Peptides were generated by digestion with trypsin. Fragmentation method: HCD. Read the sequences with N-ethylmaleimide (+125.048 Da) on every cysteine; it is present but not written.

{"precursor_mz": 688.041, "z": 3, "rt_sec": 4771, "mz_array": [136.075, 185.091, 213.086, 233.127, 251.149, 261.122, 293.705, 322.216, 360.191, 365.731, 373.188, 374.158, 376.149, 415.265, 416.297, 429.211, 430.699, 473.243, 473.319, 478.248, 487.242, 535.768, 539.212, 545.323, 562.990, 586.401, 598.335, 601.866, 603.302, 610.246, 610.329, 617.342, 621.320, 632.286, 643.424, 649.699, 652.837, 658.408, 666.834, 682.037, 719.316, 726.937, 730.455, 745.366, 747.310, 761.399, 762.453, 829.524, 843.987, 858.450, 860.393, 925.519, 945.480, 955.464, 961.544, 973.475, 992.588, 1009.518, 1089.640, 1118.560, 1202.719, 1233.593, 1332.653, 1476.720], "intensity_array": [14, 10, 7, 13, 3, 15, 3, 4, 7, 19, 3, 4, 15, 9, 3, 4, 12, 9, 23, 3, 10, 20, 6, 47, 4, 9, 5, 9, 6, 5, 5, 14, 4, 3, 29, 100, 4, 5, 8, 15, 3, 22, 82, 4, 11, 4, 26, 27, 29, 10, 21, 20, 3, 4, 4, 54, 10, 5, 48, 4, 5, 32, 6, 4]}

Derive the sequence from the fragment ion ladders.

At charge 3+, a precursor m/z of 688.041 gives a neutral mass of 2061.101 Da.

y series from the C-terminal end, starting value H2O + H+ (19.018):
y? 416.297: +397.279 = an unread stretch
y? 473.319: +57.022 = G
y? 586.401: +113.082 = L/I
y? 643.424: +57.023 = G
y? 730.455: +87.031 = S
y? 829.524: +99.069 = V
y? 992.588: +163.064 = Y
y? 1089.640: +97.052 = P
y? 1202.719: +113.079 = L/I
What is left from the last y ion to MH+: 859.39 = an unread stretch

Take a proton (1.007) as the start and read the b series from the N-terminus:
b2 213.086: +212.079 = maybe D + P; order not shown
b3 376.149: +163.063 = Y
b4 539.212: +163.063 = Y
b5 610.246: +71.034 = A
b6 747.310: +137.064 = H
b7 860.393: +113.083 = L/I
b8 973.475: +113.082 = L/I
b10 1233.593: +260.118 = maybe L/I + M(+15.99), or P + Y; order not shown
b11 1332.653: +99.060 = V
b13 1476.720: +144.067 = maybe G + S; order not shown

Sequence with mass gaps: <gap 212.079>YYAHLLPYVSGLG<gap 397.279>. Read L as L or I.

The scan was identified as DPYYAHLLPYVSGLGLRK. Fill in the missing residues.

212.079: DP, 212.080 by calculation
397.279: LRK, 397.280 by calculation
Peptide mass: 2061.105 Da (calculated).

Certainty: secure, 98%
Fragment ions:
416.297,y3
473.319,y4
586.401,y5
293.705,y5++
643.424,y6
322.216,y6++
730.455,y7
365.731,y7++
829.524,y8
415.265,y8++
992.588,y9
1089.640,y10
545.323,y10++
1202.719,y11
601.866,y11++
658.408,y12++
726.937,y13++
762.453,y14++
843.987,y15++
562.990,y15+++
925.519,y16++
649.699,y17+++
213.086,b2
376.149,b3
539.212,b4
610.246,b5
747.310,b6
374.158,b6++
860.393,b7
430.699,b7++
973.475,b8
487.242,b8++
535.768,b9++
1233.593,b10
1332.653,b11
666.834,b11++
1476.720,b13
955.464,b8-H2O
185.091,a2
719.316,a6
945.480,a8
682.037,prec-H2O+++
233.127,int. PY-CO
251.149,int. HL
261.122,int. PY
360.191,int. PYV
745.366,int. PYYAHL
136.075,Imm-Y